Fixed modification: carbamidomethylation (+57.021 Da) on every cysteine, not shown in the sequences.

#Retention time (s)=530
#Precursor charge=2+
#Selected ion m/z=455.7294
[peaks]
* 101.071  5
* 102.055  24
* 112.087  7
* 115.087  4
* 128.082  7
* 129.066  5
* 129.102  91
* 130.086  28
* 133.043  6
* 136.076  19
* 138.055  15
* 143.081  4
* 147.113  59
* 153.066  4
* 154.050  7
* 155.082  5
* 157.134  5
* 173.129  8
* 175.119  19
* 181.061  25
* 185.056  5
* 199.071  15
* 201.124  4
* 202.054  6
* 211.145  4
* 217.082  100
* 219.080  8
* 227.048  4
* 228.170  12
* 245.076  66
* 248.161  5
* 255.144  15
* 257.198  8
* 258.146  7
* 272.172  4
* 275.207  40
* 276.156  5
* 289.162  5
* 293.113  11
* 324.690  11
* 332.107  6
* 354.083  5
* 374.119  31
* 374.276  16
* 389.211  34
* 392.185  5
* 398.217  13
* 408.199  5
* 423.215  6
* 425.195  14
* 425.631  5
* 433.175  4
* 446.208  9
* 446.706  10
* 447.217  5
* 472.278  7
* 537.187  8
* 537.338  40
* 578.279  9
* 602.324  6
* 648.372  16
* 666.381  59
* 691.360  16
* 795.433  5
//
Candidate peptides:
- DEEYVKK (firm)
Elemental formula: C40H63N9O15
Error: -0.1 ppm
Intensity explained: 68%
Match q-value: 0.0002
Order taken from the database: none
Ions assigned:
y1 147.113
y2 275.207
y3 374.276
y4 537.338
y5 666.381
y6(2+) 398.217
b2 245.076
b3 374.119
b4 537.187
y1-H2O 129.102
y1-NH3 130.086
y2-H2O 257.198
y5-H2O 648.372
y5-H2O(2+) 324.690
y6-H2O(2+) 389.211
a2 217.082
prec-NH3(2+) 447.217
internal-VK 228.170
internal-EY 293.113
internal-EYV 392.185
immonium E 102.055
immonium Y 136.076

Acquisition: The biological source of the sample is Marchantia polymorpha. Sample details: run type: fraction series; material: thallus with rhizoids; pooled conditions: Tak-1, Tak-2, Mpfer-1, Mpmri-1; extract: strong cation exchange fractionation; fraction: SCX fraction 5. Protease used: trypsin. The measurements used Q Exactive Plus as the mass spectrometer and HCD for fragmentation.